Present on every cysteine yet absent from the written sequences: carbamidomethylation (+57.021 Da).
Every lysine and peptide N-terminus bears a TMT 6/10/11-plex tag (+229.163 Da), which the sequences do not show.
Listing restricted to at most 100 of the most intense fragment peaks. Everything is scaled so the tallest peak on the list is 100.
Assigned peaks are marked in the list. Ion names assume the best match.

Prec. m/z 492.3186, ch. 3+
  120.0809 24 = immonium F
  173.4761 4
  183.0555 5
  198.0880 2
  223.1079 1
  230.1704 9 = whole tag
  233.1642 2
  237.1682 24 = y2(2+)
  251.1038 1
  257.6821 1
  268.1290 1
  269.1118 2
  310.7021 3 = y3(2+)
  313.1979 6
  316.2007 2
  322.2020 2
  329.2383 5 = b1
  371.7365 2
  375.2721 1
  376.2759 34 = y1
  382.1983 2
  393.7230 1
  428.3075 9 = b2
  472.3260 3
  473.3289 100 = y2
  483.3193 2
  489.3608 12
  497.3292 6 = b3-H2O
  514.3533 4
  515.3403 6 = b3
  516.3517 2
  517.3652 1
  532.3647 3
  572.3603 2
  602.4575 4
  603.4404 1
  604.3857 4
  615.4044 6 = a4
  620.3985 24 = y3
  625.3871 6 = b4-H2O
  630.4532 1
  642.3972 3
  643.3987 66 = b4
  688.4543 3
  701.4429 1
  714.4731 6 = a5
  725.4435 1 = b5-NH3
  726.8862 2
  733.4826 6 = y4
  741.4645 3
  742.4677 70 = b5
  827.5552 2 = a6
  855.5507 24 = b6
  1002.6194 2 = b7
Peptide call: VVSQVLFPK
Confidence: 0.99
Runners-up: none
Elemental formula: C65[13C]8H121N13[15N]2O16 | Error: +1.0 ppm | Share of listed intensity explained: 83% | Bond coverage: 8 of 8 | Measured neutral mass: 1473.934 Da | Peptide ends: one end was not made by the enzyme

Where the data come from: The sample under study is from Chlamydomonas reinhardtii. Enzyme: trypsin. Acquisition details: instrument Orbitrap Fusion, fragmentation HCD.